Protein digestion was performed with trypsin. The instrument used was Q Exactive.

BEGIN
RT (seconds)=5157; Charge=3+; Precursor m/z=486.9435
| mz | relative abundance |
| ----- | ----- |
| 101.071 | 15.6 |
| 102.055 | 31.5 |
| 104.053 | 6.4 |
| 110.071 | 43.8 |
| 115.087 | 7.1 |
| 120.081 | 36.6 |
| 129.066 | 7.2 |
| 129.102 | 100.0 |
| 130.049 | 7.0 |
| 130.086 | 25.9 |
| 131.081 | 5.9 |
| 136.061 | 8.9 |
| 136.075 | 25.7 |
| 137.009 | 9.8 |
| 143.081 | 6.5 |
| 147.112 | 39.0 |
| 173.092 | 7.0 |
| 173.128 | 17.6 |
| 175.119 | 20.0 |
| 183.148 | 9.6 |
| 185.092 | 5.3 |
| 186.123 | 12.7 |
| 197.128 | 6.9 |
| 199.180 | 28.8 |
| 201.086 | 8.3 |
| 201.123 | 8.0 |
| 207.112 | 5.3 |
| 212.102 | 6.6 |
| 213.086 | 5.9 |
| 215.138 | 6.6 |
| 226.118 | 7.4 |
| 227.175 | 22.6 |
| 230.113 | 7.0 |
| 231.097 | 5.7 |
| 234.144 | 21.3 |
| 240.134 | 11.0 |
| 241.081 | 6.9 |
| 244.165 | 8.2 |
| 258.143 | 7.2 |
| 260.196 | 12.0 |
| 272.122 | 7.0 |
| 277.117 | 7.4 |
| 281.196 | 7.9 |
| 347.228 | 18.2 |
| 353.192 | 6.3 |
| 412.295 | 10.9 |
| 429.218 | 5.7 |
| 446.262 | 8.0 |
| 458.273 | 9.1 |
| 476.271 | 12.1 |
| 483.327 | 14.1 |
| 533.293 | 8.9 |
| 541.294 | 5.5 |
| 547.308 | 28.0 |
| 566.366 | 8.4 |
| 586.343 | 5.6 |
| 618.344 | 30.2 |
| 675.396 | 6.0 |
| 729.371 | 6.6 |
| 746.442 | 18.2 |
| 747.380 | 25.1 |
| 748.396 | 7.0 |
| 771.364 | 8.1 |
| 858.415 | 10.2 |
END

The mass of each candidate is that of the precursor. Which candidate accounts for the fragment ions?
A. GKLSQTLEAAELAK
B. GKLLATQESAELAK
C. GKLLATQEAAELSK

C; GKLLATQEAAELSK. How many b and y ions match? 2 for A, 6 for B and 10 for C.

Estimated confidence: 0.99
Fragment ions:
* 101.071 = immonium Q
* 102.055 = immonium E
* 129.102 = y1-H2O
* 130.086 = y1-NH3
* 147.112 = y1
* 186.123 = b2
* 234.144 = y2
* 272.122 = int(EAA)
* 281.196 = b3-H2O
* 347.228 = y3
* 412.295 = b4
* 429.218 = y8-H2O²⁺
* 476.271 = y4
* 483.327 = b5
* 547.308 = y5
* 566.366 = b6-H2O
* 618.344 = y6
* 729.371 = y7-H2O
* 747.380 = y7
* 858.415 = y8-NH3